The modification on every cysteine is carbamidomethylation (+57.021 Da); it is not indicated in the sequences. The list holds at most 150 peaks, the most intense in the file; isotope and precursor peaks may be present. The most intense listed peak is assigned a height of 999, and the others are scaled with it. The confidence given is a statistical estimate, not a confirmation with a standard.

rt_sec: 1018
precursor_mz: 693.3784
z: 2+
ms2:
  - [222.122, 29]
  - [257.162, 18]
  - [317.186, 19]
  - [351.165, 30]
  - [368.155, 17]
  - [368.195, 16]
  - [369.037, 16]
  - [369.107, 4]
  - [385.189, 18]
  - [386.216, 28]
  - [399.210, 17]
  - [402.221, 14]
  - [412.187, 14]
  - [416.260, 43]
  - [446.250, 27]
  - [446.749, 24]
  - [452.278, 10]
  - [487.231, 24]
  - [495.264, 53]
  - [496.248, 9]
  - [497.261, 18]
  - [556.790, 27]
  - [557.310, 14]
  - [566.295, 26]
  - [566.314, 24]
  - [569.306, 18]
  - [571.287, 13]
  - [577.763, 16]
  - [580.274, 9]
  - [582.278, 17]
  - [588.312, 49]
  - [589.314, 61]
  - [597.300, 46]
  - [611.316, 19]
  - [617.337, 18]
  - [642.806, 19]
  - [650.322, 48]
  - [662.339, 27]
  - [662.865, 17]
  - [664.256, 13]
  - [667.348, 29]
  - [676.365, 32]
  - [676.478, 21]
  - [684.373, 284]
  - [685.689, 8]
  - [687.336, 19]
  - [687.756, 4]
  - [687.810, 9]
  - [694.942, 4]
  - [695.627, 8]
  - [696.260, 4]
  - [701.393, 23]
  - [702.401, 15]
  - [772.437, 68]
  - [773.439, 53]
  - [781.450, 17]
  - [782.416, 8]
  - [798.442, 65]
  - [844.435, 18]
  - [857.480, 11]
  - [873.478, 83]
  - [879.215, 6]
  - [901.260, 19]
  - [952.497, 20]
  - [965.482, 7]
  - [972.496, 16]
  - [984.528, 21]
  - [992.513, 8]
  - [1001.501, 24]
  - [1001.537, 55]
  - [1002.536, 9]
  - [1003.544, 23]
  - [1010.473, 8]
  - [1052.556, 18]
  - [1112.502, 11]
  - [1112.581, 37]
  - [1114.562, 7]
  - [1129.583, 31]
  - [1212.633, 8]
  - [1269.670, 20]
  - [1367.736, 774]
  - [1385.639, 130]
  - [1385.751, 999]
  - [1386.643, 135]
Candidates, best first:
1. QKQQTALGDVAAR (near certain, 99%)
Modified residues: none
Chemical formula: C57H100N20O20
Monoisotopic mass: 1384.7423 Da
Backbone bonds with an ion: 7 of 12
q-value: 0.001
Neutral mass: 1384.742 Da
Peptide ends: one end was not made by the enzyme
Identified fragments: 257.162 [b2] | 368.195 [b3-NH3] | 416.260 [y4] | 495.264 [b4-H2O] | 496.248 [b4-NH3] | 556.790 [y11-NH3²⁺] | 571.287 [y6-NH3] | 588.312 [y6] | 597.300 [b5-NH3] | 667.348 [b6-H2O] | 684.373 [precursor-H2O²⁺] | 701.393 [y7] | 702.401 [y7 M+1] | 772.437 [y8] | 773.439 [y8 M+1] | 798.442 [b7] | 873.478 [y9] | 952.497 [b9-H2O] | 984.528 [y10-NH3] | 1001.537 [y10] | 1002.536 [y10 M+1] | 1052.556 [b10-NH3] | 1112.581 [y11-NH3] | 1129.583 [y11] | 1385.751 [precursor]

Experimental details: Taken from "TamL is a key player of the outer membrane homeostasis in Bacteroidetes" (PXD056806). The sample originates from Flavobacterium johnsoniae. Sample conditions: medium: CYE medium. Proteolysis was carried out with trypsin. The data come from timsTOF Pro.